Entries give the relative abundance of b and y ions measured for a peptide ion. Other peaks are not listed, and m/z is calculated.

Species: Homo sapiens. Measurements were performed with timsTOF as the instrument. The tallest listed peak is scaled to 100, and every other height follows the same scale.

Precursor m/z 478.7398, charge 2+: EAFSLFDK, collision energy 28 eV
262.140/36 = y2,
409.208/45 = y3,
435.187/39 = b4,
522.292/73 = y4,
609.324/100 = y5,
756.393/95 = y6,
827.430/13 = y7

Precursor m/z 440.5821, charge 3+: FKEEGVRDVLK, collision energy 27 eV
359.265/36 = y3,
481.241/54 = b8²⁺,
522.788/36 = y9²⁺,
530.775/59 = b9²⁺,
586.835/98 = y10²⁺,
587.317/63 = b10²⁺,
690.346/8 = b6,
729.462/100 = y6,
786.483/39 = y7,
915.526/13 = y8,
1044.568/40 = y9

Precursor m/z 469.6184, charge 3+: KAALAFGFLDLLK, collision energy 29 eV
260.197/100 = y2,
373.281/80 = y3,
384.261/62 = b4,
455.298/47 = b5,
488.308/36 = y4,
601.392/41 = y5,
602.366/45 = b6,
659.388/38 = b7,
748.460/53 = y6,
805.482/39 = y7,
806.456/83 = b8

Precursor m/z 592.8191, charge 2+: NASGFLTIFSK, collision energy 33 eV
381.213/62 = y3,
494.297/42 = y4,
595.345/67 = y5,
708.429/50 = y6,
855.497/55 = y7,
912.519/54 = y8,
999.551/100 = y9

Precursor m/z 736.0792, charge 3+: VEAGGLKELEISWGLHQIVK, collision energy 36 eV
229.118/87 = b2,
246.181/53 = y2,
359.265/42 = y3,
414.198/51 = b5,
487.324/33 = y4,
490.787/50 = y8²⁺,
513.777/52 = b10²⁺,
534.303/49 = y9²⁺,
624.383/52 = y5,
655.377/43 = b7,
735.385/68 = b14²⁺,
737.467/47 = y6,
794.488/54 = y7,
840.478/6 = y14²⁺,
860.457/36 = b16²⁺,
924.486/100 = b17²⁺,
954.041/47 = y17²⁺,
980.568/62 = y8,
981.028/37 = b18²⁺,
989.560/7 = y18²⁺,
1026.547/39 = b10,
1030.562/61 = b19²⁺,
1054.081/61 = y19²⁺,
1067.600/38 = y9,
1139.631/47 = b11,
1180.684/36 = y10

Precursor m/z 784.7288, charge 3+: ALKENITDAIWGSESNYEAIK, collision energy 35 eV
442.266/41 = b4,
443.237/38 = b8²⁺,
460.277/55 = y4,
478.756/59 = b9²⁺,
520.748/61 = y9²⁺,
623.340/100 = y5,
628.338/14 = b11²⁺,
642.299/50 = y11²⁺,
656.848/35 = b12²⁺,
669.393/11 = b6,
737.383/23 = y6,
764.886/30 = b14²⁺,
770.441/31 = b7,
808.402/31 = b15²⁺,
824.415/40 = y7,
885.468/36 = b8,
953.457/22 = y8,
956.505/100 = b9,
1040.490/29 = y9,
1069.589/39 = b10,
1097.511/43 = y10,
1255.668/13 = b11,
1283.590/33 = y11

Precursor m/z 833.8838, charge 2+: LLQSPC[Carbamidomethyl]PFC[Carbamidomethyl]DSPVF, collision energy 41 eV
355.234/46 = b3,
362.207/59 = y3,
442.266/42 = b4,
449.239/27 = y4,
539.319/40 = b5,
564.266/31 = y5,
699.349/100 = b6,
724.297/15 = y6,
796.402/22 = b7,
871.365/42 = y7,
943.471/58 = b8,
968.418/25 = y8,
1103.501/34 = b9,
1218.528/38 = b10,
1225.502/5 = y10,
1305.560/18 = b11,
1312.534/27 = y11

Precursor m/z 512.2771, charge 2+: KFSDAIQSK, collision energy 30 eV
276.171/97 = b2,
362.203/92 = y3,
475.287/94 = y4,
478.230/60 = b4,
549.267/66 = b5,
661.352/57 = y6,
662.351/62 = b6,
748.384/100 = y7,
790.409/69 = b7,
895.452/70 = y8

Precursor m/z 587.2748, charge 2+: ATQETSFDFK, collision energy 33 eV
294.181/41 = y2,
556.277/44 = y4,
643.309/100 = y5,
744.356/21 = y6,
873.399/14 = y7,
1001.457/19 = y8